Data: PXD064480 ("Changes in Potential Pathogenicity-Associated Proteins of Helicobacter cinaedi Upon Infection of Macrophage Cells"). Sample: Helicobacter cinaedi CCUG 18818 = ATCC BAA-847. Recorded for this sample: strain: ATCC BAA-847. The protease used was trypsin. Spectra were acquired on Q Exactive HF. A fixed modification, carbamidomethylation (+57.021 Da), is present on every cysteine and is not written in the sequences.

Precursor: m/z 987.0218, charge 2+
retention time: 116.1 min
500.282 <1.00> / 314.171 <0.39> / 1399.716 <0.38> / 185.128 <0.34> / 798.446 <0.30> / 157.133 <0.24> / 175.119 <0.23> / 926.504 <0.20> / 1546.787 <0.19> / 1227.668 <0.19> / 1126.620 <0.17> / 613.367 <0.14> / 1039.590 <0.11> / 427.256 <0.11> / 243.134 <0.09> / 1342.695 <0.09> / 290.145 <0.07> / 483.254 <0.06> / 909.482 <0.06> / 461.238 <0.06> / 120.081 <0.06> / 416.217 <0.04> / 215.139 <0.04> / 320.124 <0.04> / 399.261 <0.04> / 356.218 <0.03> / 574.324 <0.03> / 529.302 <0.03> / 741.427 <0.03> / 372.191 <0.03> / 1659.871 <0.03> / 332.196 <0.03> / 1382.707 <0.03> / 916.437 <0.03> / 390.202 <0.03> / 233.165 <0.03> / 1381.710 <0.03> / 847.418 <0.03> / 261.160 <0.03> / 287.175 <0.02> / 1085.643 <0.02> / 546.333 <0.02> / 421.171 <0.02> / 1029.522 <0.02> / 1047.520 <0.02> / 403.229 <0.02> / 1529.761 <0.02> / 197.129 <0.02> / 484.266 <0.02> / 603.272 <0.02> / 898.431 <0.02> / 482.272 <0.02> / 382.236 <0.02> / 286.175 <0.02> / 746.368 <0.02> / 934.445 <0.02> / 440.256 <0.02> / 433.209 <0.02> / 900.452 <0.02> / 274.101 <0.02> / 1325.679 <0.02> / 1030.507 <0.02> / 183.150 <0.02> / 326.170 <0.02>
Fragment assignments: immonium F 120.081; a(2) 157.133; y(1) 175.119; b(2) 185.128; int(LE-CO) 215.139; int(LF-CO) 233.165; int(LE) 243.134; int(LF) 261.160; int(GDT) 274.101; a(3) 286.175; y(2) 290.145; b(3) 314.171; int(FGD) 320.124; int(PID) 326.170; int(LEL) 356.218; int(ELF-H2O) 372.191; int(ELF) 390.202; a(4) 399.261; y(3) 403.229; int(FGDT) 421.171; b(4) 427.256; int(LFGD) 433.209; y(4)-H2O 482.272; y(4)-NH3 483.254; y(4) 500.282; b(5) 574.324; y(5) 613.367; y(6) 741.427; b(7) 746.368; y(7) 798.446; b(8) 847.418; y(8)-NH3 909.482; b(9)-H2O 916.437; y(8) 926.504; b(9) 934.445; b(10)-H2O 1029.522; y(9) 1039.590; y(10) 1126.620; y(11) 1227.668; y(12)-NH3 1325.679; y(12) 1342.695; y(13)-H2O 1381.710; y(13)-H2O isotope 1382.707; y(13) 1399.716; y(14)-NH3 1529.761; y(14) 1546.787; y(15) 1659.871
Suggested sequence: ALELFGDTSLQGQIPIDR [confident, 99%]
Chemical formula: C87H141N23O29
Matched intensity: 92%
Backbone bonds with an ion: 16 of 17
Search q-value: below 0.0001
Protein match: Lipoprotein (HCBAA847_0715, A0AAI8MLV0)
Position in protein: 231-248
Observed mass: 1972.029 Da
Order not shown by the fragments: A1-L2